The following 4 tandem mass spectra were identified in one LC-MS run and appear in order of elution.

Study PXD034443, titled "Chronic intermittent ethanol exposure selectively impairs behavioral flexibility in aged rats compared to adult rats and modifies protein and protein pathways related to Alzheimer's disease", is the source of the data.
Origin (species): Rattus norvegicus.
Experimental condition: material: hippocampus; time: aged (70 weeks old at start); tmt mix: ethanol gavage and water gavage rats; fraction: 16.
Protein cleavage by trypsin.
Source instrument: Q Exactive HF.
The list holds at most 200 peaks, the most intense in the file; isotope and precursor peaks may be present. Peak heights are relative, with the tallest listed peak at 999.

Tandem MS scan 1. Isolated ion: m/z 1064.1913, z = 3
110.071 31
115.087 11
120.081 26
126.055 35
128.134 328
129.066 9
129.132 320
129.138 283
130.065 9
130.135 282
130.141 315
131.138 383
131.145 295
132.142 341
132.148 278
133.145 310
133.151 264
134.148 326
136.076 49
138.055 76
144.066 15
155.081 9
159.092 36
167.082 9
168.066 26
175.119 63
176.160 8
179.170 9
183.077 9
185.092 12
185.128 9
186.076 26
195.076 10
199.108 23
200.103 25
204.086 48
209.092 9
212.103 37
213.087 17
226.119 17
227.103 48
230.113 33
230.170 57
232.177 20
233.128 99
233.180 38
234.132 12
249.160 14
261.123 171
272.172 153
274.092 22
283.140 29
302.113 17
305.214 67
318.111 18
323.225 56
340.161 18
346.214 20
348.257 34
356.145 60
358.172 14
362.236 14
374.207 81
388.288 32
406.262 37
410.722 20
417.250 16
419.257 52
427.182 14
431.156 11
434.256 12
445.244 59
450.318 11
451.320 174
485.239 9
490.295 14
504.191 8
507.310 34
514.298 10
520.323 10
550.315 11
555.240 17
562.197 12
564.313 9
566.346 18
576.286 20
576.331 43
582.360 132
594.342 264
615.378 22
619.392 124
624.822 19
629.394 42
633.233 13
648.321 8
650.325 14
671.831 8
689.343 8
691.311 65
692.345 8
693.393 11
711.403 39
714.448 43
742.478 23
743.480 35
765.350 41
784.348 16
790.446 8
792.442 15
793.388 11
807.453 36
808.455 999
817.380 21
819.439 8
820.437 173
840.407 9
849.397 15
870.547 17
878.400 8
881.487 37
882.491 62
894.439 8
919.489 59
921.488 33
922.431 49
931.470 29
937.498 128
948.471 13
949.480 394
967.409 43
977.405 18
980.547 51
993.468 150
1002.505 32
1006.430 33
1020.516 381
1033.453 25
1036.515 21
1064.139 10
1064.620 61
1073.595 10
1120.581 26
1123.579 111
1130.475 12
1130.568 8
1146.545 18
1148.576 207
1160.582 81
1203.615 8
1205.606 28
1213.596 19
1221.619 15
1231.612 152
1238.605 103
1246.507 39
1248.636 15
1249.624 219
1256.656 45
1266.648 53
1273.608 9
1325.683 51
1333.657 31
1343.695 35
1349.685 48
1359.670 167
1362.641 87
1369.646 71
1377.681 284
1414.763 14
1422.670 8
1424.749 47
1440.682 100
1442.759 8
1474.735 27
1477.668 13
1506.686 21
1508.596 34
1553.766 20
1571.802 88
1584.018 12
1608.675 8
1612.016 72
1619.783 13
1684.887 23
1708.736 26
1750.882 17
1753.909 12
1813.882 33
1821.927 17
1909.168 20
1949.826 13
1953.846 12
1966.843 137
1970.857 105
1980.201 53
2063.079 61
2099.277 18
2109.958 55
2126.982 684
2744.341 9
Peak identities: 451.320 y1, 582.360 y2, 711.403 y3, 808.455 y4, 937.498 y5, 1123.579 y6, 1238.605 y7, 1369.646 y8, 1440.682 y9, 1553.766 y10, 1813.882 y12, 406.262 b1, 507.310 b2, 594.342 b3, 820.437 b5, 949.480 b6, 1020.516 b7, 1148.576 b8, 1249.624 b9, 1377.681 b10, 1474.735 b11, 1750.882 b13, 1821.927 b14, 693.393 y3-H2O, 790.446 y4-H2O, 919.489 y5-H2O, 1422.670 y9-H2O, 576.331 b3-H2O, 931.470 b6-H2O, 1002.505 b7-H2O, 1130.568 b8-H2O, 1231.612 b9-H2O, 1359.670 b10-H2O, 1619.783 b12-H2O, 566.346 a3, 792.442 a5, 921.488 a6, 1120.581 a8, 1349.685 a10, 167.082 int(SP-H2O), 185.092 int(SP), 185.128 int(IA), 199.108 int(PE-CO), 200.103 int(AQ), 209.092 int(PE-H2O), 212.103 int(QT-H2O), 226.119 int(QP), 227.103 int(PE), 230.113 int(QT), 233.128 int(PY-CO), 261.123 int(PY), 302.113 int(DW), 318.111 int(AMD), 340.161 int(QTQ-H2O), 356.145 int(PEE), 358.172 int(QTQ), 374.207 int(PYI), 427.182 int(PEEA), 431.156 int(DWE), 445.244 int(PYIA), 504.191 int(AMDW), 555.240 int(PEEAQ), 562.197 int(MDWE), 576.286 int(PYIAM), 691.311 int(PYIAMD), 136.076 imm. Y, 159.092 imm. W, 305.214 cleaved tag, 128.134 tag reporter, 129.132 tag reporter, 129.138 tag reporter, 130.135 tag reporter, 130.141 tag reporter, 131.138 tag reporter, 131.145 tag reporter, 132.142 tag reporter, 132.148 tag reporter, 133.145 tag reporter, 133.151 tag reporter, 134.148 tag reporter, 234.132 int(PY-CO) iso1
Possible peptides: {"(+304.21)-TTSPEEAQTQPYIAMDWEPEMK(+304.21)": "near certain, 99%"}
Further peaks fit a co-eluting peptide: (+304.21)-NAC(+57.02)DSDYDFDVFVVR, 2+, precursor 1063.49. Ions: 175.119 y1, 490.295 b2, 520.323 y4, 619.392 y5, 650.325 b3, 765.350 b4, 881.487 y7, 967.409 b6, 1130.475 b7

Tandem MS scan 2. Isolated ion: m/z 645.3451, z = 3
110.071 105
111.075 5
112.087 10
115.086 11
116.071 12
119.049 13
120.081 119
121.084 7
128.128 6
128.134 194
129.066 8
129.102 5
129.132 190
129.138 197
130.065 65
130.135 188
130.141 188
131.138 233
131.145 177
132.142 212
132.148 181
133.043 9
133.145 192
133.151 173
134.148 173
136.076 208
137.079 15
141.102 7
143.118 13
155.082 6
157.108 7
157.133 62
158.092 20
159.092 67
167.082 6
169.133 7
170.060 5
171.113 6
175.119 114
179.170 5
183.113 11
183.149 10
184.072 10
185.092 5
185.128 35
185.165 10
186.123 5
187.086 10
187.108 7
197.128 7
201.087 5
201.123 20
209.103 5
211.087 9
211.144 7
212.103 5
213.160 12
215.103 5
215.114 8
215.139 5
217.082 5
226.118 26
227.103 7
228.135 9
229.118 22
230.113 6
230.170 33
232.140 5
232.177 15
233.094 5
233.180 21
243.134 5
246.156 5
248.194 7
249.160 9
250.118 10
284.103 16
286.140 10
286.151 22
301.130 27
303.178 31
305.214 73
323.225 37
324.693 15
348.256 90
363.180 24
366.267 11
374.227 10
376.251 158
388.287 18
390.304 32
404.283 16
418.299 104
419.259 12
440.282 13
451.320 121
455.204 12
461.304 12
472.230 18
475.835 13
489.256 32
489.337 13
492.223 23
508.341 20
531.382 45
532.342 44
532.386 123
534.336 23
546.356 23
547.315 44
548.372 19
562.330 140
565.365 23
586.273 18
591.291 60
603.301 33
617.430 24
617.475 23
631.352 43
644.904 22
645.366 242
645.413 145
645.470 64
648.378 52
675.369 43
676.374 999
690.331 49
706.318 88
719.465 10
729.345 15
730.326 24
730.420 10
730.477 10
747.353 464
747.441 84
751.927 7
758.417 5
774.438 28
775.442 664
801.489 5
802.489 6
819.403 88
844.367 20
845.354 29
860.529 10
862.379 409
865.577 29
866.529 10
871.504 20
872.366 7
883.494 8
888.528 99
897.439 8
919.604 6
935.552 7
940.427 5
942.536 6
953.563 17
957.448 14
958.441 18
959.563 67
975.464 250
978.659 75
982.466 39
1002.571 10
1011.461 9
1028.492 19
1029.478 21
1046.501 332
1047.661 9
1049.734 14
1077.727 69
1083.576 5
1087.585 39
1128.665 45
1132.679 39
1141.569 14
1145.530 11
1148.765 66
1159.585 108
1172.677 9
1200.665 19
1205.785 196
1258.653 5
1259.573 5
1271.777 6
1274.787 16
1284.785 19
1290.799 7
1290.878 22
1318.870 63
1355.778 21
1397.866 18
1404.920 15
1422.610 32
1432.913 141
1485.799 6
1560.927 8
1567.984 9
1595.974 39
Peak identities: 175.119 y1, 303.178 y2, 489.256 y3, 603.301 y4, 690.331 y5, 747.353 y6, 862.379 y7, 975.464 y8, 1046.501 y9, 1159.585 y10, 1258.653 y11, 376.251 b1, 562.330 b2, 676.374 b3, 775.442 b4, 888.528 b5, 959.563 b6, 157.108 y1-H2O, 158.092 y1-NH3, 286.151 y2-NH3, 472.230 y3-NH3, 586.273 y4-NH3, 729.345 y6-H2O, 730.326 y6-NH3, 844.367 y7-H2O, 845.354 y7-NH3, 957.448 y8-H2O, 958.441 y8-NH3, 1028.492 y9-H2O, 1029.478 y9-NH3, 1141.569 y10-H2O, 758.417 b4-NH3, 871.504 b5-NH3, 942.536 b6-NH3, 348.256 a1, 534.336 a2, 648.378 a3, 860.529 a5, 157.133 int(LA-CO), 185.128 int(LA), 185.165 int(VL-CO), 201.123 int(LD-CO), 213.160 int(VL), 229.118 int(LD), 286.140 int(LDG), 301.130 int(WN), 112.087 imm. R-NH3, 159.092 imm. W, 305.214 cleaved tag, 128.128 tag reporter, 128.134 tag reporter, 129.132 tag reporter, 129.138 tag reporter, 130.135 tag reporter, 130.141 tag reporter, 131.138 tag reporter, 131.145 tag reporter, 132.142 tag reporter, 132.148 tag reporter, 133.145 tag reporter, 133.151 tag reporter, 134.148 tag reporter
Possible peptides: {"(+304.21)-AWNVLALDGSNWQR": "near certain, 99%"}

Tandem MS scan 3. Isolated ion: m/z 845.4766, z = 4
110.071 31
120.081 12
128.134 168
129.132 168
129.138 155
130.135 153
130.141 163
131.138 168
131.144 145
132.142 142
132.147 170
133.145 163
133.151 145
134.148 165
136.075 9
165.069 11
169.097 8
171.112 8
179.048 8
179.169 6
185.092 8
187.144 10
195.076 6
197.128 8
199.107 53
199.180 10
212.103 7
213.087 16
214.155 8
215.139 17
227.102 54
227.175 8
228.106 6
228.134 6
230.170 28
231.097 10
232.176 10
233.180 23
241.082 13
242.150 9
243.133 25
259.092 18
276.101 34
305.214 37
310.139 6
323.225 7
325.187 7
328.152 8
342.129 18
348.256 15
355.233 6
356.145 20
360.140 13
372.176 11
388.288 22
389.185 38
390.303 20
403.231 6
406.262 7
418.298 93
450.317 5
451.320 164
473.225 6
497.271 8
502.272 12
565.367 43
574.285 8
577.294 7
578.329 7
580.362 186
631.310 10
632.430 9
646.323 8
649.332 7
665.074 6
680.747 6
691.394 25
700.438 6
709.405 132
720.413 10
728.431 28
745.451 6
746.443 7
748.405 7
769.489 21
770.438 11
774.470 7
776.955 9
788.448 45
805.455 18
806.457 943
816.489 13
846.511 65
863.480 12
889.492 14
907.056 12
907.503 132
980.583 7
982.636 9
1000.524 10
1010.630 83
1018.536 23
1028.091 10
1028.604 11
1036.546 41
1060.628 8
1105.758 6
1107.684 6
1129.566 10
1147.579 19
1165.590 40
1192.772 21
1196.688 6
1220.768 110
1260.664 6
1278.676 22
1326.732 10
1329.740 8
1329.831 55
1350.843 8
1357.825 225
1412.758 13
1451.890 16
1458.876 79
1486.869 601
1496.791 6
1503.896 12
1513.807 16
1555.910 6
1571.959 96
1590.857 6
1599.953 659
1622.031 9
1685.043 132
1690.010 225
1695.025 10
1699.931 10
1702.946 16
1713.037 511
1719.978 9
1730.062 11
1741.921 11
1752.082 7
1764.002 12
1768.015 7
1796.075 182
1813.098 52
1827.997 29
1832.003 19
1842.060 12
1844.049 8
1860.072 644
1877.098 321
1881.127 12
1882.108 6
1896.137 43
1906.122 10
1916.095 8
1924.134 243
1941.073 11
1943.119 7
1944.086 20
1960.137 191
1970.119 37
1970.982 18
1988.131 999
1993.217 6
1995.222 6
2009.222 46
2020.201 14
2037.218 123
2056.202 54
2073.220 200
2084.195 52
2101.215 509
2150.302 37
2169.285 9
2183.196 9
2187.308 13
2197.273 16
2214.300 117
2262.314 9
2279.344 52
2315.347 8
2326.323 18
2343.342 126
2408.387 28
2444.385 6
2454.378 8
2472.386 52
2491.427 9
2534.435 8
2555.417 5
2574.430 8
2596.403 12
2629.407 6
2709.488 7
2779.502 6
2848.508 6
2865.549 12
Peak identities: 451.320 y1, 580.362 y2, 709.405 y3, 806.457 y4, 907.503 y5, 1036.546 y6, 1165.590 y7, 1278.676 y8, 418.298 b1, 578.329 b2, 1010.630 b3, 1107.684 b4, 1220.768 b5, 1357.825 b6, 1486.869 b7, 1599.953 b8, 1713.037 b9, 1860.072 b10, 1988.131 b11, 2101.215 b12, 2214.300 b13, 2343.342 b14, 2472.386 b15, 691.394 y3-H2O, 788.448 y4-H2O, 889.492 y5-H2O, 1018.536 y6-H2O, 1147.579 y7-H2O, 1260.664 y8-H2O, 1695.025 b9-H2O, 1796.075 b10-CH4SO, 1842.060 b10-H2O, 1924.134 b11-CH4SO, 1970.119 b11-H2O, 2037.218 b12-CH4SO, 2084.195 b12-NH3, 2150.302 b13-CH4SO, 2197.273 b13-NH3, 2279.344 b14-CH4SO, 2326.323 b14-NH3, 2408.387 b15-CH4SO, 2454.378 b15-H2O, 2555.417 b16-H2O, 1326.732 b17-H2O++, 390.303 a1, 982.636 a3, 1192.772 a5, 1329.831 a6, 1458.876 a7, 1571.959 a8, 1685.043 a9, 1960.137 a11, 2073.220 a12, 2315.347 a14, 2444.385 a15, 171.112 int(TP-CO), 199.107 int(TP), 199.180 int(LI-CO), 213.087 int(ET-H2O), 214.155 int(QL-CO), 215.139 int(EL-CO), 227.102 int(PE), 227.175 int(LI), 231.097 int(ET), 241.082 int(EE-H2O), 242.150 int(QL), 243.133 int(EL), 259.092 int(EE), 276.101 int(M(+15.99)Q), 310.139 int(ETP-H2O), 328.152 int(ETP), 342.129 int(EET-H2O), 355.233 int(QLL), 356.145 int(PEE), 360.140 int(EET), 372.176 int(LEE), 389.185 int(IM(+15.99)Q), 473.225 int(LEET), 502.272 int(LIM(+15.99)Q), 110.071 imm. H, 305.214 cleaved tag, 128.134 tag reporter, 129.132 tag reporter, 129.138 tag reporter, 130.135 tag reporter, 130.141 tag reporter, 131.138 tag reporter, 131.144 tag reporter, 132.142 tag reporter, 132.147 tag reporter, 133.145 tag reporter, 133.151 tag reporter, 134.148 tag reporter, 228.106 int(PE) iso1
Possible peptides: {"(+304.21)-IC(+57.02)K(+304.21)PLHELIM(+15.99)QLLEETPEEK(+304.21)": "near certain, 99%"}

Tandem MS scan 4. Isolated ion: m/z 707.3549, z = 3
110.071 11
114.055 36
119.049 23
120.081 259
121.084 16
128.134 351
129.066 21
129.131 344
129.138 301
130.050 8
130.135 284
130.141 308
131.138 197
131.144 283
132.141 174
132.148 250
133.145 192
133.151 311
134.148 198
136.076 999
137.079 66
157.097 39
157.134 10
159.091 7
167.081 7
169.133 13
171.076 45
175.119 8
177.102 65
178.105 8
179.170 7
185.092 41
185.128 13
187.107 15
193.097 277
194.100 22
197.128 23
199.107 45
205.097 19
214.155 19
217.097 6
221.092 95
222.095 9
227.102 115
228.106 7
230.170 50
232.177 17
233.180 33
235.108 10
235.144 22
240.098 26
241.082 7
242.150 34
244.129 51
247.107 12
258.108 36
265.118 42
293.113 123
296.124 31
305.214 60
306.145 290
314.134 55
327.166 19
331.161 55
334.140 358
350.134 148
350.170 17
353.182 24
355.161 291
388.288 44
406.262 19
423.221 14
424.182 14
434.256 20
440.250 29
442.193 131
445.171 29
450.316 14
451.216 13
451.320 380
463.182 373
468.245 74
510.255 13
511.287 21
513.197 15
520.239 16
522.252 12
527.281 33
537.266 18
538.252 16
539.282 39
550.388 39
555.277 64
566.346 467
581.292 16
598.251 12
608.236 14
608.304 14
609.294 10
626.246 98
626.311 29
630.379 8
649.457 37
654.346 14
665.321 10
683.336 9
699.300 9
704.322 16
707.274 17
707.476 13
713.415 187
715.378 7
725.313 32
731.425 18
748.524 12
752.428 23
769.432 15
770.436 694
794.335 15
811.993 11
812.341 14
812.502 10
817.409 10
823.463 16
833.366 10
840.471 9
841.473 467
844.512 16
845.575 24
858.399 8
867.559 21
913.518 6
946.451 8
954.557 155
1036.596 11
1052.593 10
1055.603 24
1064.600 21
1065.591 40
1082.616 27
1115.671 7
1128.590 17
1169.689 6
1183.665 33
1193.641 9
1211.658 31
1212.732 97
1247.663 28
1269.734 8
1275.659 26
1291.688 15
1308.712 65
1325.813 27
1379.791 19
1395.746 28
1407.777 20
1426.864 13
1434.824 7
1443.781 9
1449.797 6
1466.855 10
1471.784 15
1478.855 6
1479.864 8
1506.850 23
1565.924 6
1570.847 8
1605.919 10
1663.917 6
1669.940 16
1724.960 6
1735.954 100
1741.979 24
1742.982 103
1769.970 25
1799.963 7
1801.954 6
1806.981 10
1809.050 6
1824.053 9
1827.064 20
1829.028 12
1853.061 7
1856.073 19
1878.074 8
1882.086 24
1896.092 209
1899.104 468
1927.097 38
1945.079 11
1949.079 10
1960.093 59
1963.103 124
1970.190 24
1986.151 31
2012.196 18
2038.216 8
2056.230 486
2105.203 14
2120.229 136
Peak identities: 451.320 y1, 566.346 y2, 713.415 y3, 770.436 y4, 841.473 y5, 954.557 y6, 1082.616 y7, 1211.658 y8, 1308.712 y9, 1395.746 y10, 114.055 b1, 171.076 b2, 334.140 b3, 463.182 b4, 626.246 b5, 725.313 b6, 812.341 b7, 752.428 y4-H2O, 823.463 y5-H2O, 1064.600 y7-H2O, 1065.591 y7-NH3, 1193.641 y8-H2O, 1291.688 y9-NH3, 445.171 b4-H2O, 608.236 b5-H2O, 794.335 b7-H2O, 306.145 a3, 598.251 a5, 129.066 int(AG), 157.097 int(SP-CO), 157.134 int(LA-CO), 167.081 int(SP-H2O), 177.102 int(GF-CO), 185.092 int(SP), 185.128 int(LA), 187.107 int(VS), 193.097 int(GY-CO), 199.107 int(PE-CO), 205.097 int(GF), 214.155 int(QL-CO), 221.092 int(GY), 227.102 int(PE), 240.098 int(EQ-H2O), 242.150 int(QL), 258.108 int(EQ), 265.118 int(YE-CO), 293.113 int(YE), 296.124 int(SPE-H2O), 314.134 int(SPE), 350.134 int(GYE), 350.170 int(YVS), 355.161 int(PEQ), 442.193 int(SPEQ), 468.245 int(PEQL), 513.197 int(GYEY), 539.282 int(PEQLA), 120.081 imm. F, 136.076 imm. Y, 305.214 cleaved tag, 128.134 tag reporter, 129.131 tag reporter, 129.138 tag reporter, 130.135 tag reporter, 130.141 tag reporter, 131.138 tag reporter, 131.144 tag reporter, 132.141 tag reporter, 132.148 tag reporter, 133.145 tag reporter, 133.151 tag reporter, 134.148 tag reporter, 121.084 imm. F iso1, 137.079 imm. Y iso1, 178.105 int(GF-CO) iso1, 194.100 int(GY-CO) iso1, 222.095 int(GY) iso1, 228.106 int(PE) iso1
Possible peptides: {"(+42.01)-AGYEYVSPEQLAGFDK(+304.21)": "near certain, 99%"}